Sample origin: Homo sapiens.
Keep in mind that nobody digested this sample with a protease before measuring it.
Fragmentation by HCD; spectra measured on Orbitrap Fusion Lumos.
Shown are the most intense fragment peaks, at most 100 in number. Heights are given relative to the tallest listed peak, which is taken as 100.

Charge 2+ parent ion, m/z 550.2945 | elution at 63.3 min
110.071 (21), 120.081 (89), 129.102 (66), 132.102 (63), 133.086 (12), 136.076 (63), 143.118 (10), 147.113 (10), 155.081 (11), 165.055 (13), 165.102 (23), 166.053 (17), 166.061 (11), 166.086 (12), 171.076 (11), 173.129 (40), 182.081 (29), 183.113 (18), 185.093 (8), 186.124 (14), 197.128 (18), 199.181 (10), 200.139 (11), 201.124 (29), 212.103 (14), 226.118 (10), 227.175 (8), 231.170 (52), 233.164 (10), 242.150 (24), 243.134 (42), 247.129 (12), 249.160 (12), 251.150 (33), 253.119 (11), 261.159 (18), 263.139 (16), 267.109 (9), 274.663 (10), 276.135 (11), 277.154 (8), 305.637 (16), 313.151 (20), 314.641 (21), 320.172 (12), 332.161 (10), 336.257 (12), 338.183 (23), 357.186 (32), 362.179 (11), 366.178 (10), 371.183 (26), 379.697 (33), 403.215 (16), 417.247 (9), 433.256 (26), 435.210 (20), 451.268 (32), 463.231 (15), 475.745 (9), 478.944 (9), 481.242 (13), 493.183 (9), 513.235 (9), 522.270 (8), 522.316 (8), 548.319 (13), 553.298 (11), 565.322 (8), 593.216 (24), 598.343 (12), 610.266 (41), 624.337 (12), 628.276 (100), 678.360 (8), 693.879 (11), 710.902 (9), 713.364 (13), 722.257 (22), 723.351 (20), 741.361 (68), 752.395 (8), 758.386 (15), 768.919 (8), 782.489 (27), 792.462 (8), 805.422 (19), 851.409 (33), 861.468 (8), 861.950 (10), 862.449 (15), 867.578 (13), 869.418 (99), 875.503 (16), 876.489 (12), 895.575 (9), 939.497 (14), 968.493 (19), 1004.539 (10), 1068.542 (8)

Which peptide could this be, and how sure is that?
{"EHLTM[Oxidation]LQVL": "secure"}

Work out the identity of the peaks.
628.276 b5
869.418 b7
741.361 b6
132.102 y1
231.170 y2
610.266 b5-H2O
851.409 b7-H2O
371.183 b6²⁺
314.641 b5²⁺
110.071 immonium H
723.351 b6-H2O
435.210 b7²⁺
968.493 b8
805.422 b7-CH4SO
305.637 b5-H2O²⁺
463.231 b4-H2O
713.364 a6
481.242 b4
362.179 b3-H2O
267.109 b2
475.745 b8-H2O²⁺

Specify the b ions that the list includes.
b2, b4, b5, b6, b7 and b8.

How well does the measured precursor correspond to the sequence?
Against the calculated m/z of 550.2944, the error is +0.1 ppm.

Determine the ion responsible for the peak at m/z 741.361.
The peak at m/z 741.361 comes from b6, that is, the first 6 residues (EHLTML), charge 1+.

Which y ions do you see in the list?
y1 and y2.